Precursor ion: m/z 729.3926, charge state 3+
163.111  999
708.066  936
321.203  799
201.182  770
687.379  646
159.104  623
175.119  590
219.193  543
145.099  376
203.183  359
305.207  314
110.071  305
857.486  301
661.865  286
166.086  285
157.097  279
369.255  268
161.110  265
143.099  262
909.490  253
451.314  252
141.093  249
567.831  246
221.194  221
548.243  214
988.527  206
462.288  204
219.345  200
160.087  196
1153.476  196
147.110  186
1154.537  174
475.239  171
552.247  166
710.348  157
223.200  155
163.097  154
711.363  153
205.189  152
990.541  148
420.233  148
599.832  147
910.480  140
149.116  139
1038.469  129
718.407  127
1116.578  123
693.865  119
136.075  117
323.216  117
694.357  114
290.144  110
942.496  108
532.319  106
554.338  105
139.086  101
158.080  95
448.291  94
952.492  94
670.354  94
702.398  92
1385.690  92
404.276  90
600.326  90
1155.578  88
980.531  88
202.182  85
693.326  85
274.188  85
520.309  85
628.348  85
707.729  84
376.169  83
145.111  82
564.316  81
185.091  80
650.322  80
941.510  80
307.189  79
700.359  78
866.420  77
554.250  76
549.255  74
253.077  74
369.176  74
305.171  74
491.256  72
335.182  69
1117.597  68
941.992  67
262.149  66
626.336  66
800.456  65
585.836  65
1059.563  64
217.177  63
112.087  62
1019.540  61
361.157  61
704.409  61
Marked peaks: 175.119 [y1 +R], 687.379 [y7], 800.456 [y8 +L], 857.486 [y9 +G], 988.527 [y10 +M], 1059.563 [y11 +A], 1116.578 [y12 +G], 369.255 [b1++ +(itraq8)-K(itraq8)], 462.288 [b3++ +GE], 564.316 [b5++ +M(ox)G], 599.832 [b6++ +A], 693.865 [b8++ +MG], 670.354 [y7-NH3], 335.182 [y7-H2O++], 420.233 [y9-H2O++], 708.066 [precursor-CH4SO+++], 112.087 [imm(R-NH3)]
Possible sequences:
  (itraq8)-K(itraq8)GEM(ox)GAMGLP(ox)GTAGIR (speculative, 35%)
Precursor neutral mass: 2185.156 Da

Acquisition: Sample from Penaeus vannamei. Recorded for this sample: material: hepatopancreas; treatment: white spot syndrome virus infection; time: 12 h post infection. Protease for the digest: trypsin. The spectra were recorded on Q Exactive HF.